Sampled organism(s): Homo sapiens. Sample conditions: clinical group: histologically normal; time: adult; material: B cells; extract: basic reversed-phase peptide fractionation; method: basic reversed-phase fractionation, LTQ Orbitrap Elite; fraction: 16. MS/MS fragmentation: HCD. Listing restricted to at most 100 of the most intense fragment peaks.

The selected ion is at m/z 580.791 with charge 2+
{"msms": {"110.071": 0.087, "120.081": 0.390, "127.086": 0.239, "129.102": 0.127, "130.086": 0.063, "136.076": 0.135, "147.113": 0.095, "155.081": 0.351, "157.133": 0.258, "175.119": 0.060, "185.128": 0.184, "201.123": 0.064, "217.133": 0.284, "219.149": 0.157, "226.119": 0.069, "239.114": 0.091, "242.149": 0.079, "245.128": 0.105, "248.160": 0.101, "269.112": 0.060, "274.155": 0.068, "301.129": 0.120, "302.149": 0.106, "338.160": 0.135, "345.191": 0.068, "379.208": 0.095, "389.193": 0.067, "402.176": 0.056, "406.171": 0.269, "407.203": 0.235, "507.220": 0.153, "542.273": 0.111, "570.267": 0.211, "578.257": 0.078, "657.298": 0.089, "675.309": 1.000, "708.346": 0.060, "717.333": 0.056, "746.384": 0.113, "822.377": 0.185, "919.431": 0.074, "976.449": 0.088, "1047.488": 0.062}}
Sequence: LAGPFPATHYS - very strong
Formula: C55H77N13O15; Theoretical neutral mass: 1159.5662 Da; Share of listed intensity explained: 80%; Bond coverage: 9 of 10; Observed mass: 1159.567 Da
Annotation:
imm. H	110.071
imm. F	120.081
GP-28 internal	127.086
imm. Y	136.076
GP internal	155.081
a(2)	157.133
b(2)	185.128
PF-28 internal	217.133
AGP internal	226.119
TH internal	239.114
b(3)	242.149
PF internal	245.128
y(2)	269.112
HY internal	301.129
GPF internal	302.149
y(6)^2+	338.160
THY internal	402.176
y(3)	406.171
PATH internal	407.203
y(4)	507.220
PATHY internal	570.267
y(5)	578.257
y(6)-18	657.298
y(6)	675.309
y(7)	822.377
y(8)	919.431
y(9)	976.449
y(10)	1047.488